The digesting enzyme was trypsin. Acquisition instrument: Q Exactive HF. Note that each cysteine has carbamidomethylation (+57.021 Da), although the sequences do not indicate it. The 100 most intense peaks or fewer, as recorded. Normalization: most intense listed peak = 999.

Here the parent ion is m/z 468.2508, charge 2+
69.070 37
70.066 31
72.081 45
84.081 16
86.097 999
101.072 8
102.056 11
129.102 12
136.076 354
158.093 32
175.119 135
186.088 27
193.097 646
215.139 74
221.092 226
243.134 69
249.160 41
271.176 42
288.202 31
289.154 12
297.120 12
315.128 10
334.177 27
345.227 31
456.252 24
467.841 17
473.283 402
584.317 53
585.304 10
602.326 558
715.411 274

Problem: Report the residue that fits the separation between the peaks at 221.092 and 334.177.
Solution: The gap is 113.085, which matches leucine or isoleucine (L/I), residue mass 113.084.

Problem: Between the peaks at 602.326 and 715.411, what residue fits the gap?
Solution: The residue matching the gap of 113.085 is leucine or isoleucine (L/I), residue mass 113.084.

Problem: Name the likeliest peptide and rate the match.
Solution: GYIEGQLR
Match probability: 0.99

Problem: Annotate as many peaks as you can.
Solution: 175.119 -> y1 +R | 288.202 -> y2 +L | 473.283 -> y4 +GQ | 602.326 -> y5 +E | 715.411 -> y6 +I | 221.092 -> b2 +GY | 334.177 -> b3 +I | 158.093 -> y1-NH3 | 271.176 -> y2-NH3 | 456.252 -> y4-NH3 | 584.317 -> y5-H2O | 585.304 -> y5-NH3 | 193.097 -> a2 | 186.088 -> int. GQ | 215.139 -> int. IE-CO | 243.134 -> int. IE | 297.120 -> int. EGQ-H2O | 315.128 -> int. EGQ | 86.097 -> Imm-L/I | 101.072 -> Imm-Q | 102.056 -> Imm-E | 136.076 -> Imm-Y

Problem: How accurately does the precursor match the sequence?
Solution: That is an error of -0.2 ppm, since the calculated m/z is 468.2509.

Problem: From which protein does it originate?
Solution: DivIVA domain-containing protein (NMQ05_07210, A0ACD4B9V8, Microbacterium maritypicum), residues 172 to 179 (other genes whose proteins hold it: 1).

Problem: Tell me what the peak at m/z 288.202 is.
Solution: The signal at m/z 288.202 corresponds to y2, namely the last 2 residues (LR), charge 1+.